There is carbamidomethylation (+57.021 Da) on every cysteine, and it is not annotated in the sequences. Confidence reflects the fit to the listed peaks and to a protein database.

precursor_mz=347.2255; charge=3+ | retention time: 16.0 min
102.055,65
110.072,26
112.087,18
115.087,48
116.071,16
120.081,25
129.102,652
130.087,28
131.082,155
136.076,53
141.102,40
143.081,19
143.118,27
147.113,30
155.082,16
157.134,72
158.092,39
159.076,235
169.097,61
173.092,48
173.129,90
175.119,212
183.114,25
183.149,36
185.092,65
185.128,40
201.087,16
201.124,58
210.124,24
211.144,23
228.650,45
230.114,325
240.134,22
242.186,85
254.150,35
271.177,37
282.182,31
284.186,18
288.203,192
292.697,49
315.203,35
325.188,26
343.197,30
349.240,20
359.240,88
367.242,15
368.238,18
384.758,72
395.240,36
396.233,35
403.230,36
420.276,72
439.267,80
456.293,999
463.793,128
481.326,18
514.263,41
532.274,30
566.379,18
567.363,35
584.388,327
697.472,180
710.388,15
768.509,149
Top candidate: ISAALKPALR, very strong
Calculated monoisotopic mass: 1038.6550 Da; Matched intensity: 68%; Cleavages seen: 8 of 9; Stretches of unproven order: L5-K6
Fragment ions:
- Imm-R-NH3, 112.087
- int AA-CO, 115.087
- int SA-CO, 131.082
- int PA-CO, 141.102
- int AA, 143.081
- int AL-CO, 157.134
- y1-NH3, 158.092
- int SA, 159.076
- int PA, 169.097
- a2, 173.129
- y1, 175.119
- b2-H2O, 183.114
- int AL, 185.128
- b2, 201.124
- y4(2+), 228.650
- int SAA, 230.114
- int LK, 242.186
- b3-H2O, 254.150
- y2-NH3, 271.177
- int PAL, 282.182
- y5-NH3(2+), 284.186
- y2, 288.203
- a4, 315.203
- b4-H2O, 325.188
- b4, 343.197
- y6(2+), 349.240
- y3, 359.240
- y7(2+), 384.758
- y8(2+), 420.276
- y4-NH3, 439.267
- y4, 456.293
- y9(2+), 463.793
- y5-NH3, 567.363
- y6, 697.472
- y7, 768.509

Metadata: Origin (species): Homo sapiens. Recorded for this sample: material: high density lipoprotein (HDL) particles; clinical group: chronic heart failure, NYHA class IIIb; fraction: SCX salt step 50 mM; method: 2D SCX/RP LC-MS/MS, Q Exactive. Method used for fragmentation: HCD.